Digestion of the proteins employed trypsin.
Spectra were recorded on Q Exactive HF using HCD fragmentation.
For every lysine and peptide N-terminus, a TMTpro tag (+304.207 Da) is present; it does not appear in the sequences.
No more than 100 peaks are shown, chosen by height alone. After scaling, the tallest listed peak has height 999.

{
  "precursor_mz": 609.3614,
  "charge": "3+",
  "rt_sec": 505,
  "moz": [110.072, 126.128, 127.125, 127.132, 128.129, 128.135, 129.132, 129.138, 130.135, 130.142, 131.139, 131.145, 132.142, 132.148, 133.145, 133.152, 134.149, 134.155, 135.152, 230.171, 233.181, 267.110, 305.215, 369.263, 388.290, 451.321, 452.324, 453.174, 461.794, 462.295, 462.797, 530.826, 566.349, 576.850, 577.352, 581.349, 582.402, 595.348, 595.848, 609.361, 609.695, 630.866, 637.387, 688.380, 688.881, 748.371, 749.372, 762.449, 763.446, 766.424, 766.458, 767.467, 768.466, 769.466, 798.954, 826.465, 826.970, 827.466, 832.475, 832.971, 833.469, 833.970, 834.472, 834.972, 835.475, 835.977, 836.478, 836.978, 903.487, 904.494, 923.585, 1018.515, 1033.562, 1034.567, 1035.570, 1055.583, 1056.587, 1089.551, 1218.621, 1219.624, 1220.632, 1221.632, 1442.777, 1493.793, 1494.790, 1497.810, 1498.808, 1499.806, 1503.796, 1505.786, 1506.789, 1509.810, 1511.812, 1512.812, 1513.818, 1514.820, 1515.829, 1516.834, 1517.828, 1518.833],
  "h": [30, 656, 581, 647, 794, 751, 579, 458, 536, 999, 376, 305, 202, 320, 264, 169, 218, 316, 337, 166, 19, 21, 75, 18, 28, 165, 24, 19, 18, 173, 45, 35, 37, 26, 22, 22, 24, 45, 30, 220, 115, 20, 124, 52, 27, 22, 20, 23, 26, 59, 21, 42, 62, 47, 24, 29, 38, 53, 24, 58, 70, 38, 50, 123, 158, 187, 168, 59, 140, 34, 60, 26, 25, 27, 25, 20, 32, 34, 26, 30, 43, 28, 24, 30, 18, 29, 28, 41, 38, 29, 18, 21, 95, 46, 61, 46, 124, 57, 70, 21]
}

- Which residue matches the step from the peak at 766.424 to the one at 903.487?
  The two peaks differ by 137.063; this matches histidine (H), residue mass 137.059.

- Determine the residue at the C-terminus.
  Lysine [K].

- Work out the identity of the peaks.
    451.32 y1
  566.35 y2
  637.39 y3
  766.42 y4
  903.49 y5
  1018.52 y6
  1089.55 y7
  369.26 b1++
  923.59 b3
  462.30 b3++
  530.83 b4++
  595.35 b5++
  630.87 b6++
  688.38 b7++
  609.36 parent+++
  453.17 int ADHE
  110.07 Imm-H
  305.22 tag ion
  126.13 reporter ion
  127.13 reporter ion
  127.13 reporter ion
  128.13 reporter ion
  128.14 reporter ion
  129.13 reporter ion
  129.14 reporter ion
  130.14 reporter ion
  130.14 reporter ion
  131.14 reporter ion
  131.15 reporter ion
  132.14 reporter ion
  132.15 reporter ion
  133.15 reporter ion
  133.15 reporter ion
  134.15 reporter ion
  134.16 reporter ion
  135.15 reporter ion
  452.32 y1 M+1
  462.80 b3++ M+1
  595.85 b5++ M+1
  609.70 parent+++ M+1
  688.88 b7++ M+1
  904.49 y5 M+1

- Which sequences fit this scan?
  {"KADHEADK": "confident"}